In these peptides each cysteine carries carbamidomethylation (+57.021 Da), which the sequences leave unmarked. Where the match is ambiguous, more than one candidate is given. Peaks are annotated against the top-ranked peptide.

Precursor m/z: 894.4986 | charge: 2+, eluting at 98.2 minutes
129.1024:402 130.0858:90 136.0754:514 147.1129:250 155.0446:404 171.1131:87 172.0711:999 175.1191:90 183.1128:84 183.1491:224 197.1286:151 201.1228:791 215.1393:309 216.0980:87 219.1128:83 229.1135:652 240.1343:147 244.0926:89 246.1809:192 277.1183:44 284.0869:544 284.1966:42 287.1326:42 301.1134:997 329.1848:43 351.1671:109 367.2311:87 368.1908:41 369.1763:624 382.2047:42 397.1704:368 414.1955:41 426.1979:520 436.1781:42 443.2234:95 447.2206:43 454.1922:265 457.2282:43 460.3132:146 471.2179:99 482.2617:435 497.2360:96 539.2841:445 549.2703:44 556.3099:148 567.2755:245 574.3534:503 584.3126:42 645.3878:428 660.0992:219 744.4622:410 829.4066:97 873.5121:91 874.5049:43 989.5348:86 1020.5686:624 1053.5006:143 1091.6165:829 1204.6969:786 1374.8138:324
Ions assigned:
147.1129,y1+
246.1809,y2+
460.3132,y4+
574.3534,y5+
645.3878,y6+
744.4622,y7+
873.5121,y8+
1020.5686,y9+
1091.6165,y10+
1204.6969,y11+
1374.8138,y13+
172.0711,b2+
301.1134,b3+
414.1955,b4+
471.2179,b5+
584.3126,b6+
129.1024,y1-H2O+
130.0858,y1-NH3+
155.0446,b2-NH3+
284.0869,b3-NH3+
397.1704,b4-NH3+
454.1922,b5-NH3+
567.2755,b6-NH3+
443.2234,a5+
556.3099,a6+
171.1131,int LG
197.1286,int TI-H2O
215.1393,int TI
216.0980,int NT
219.1128,int AF
244.0926,int NE
277.1183,int FE
284.1966,int LGI
287.1326,int ANT
447.2206,int AFEV
ID: GNELGILAFEVANTIVK, almost certain
Precursor mass error: -0.1 ppm
Bonds covered: 14 of 16
Measured neutral mass: 1786.983 Da
Order not shown by the fragments: G1-N2, T14-I15

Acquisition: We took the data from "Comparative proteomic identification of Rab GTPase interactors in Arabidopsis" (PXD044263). Source organism: Arabidopsis thaliana. Sample details: strain: Col-0; material: roots; treatment: naphthyl acetic acid; dose: 5 µM; time: 3 days after treatment (17 days growth); medium: 0.3x Murashige and Skoog, 1% sucrose, liquid; extract: anti-GFP co-immunoprecipitation of crosslinked microsomes. The protein sample was treated with trypsin for digestion. The instrument used was Q Exactive.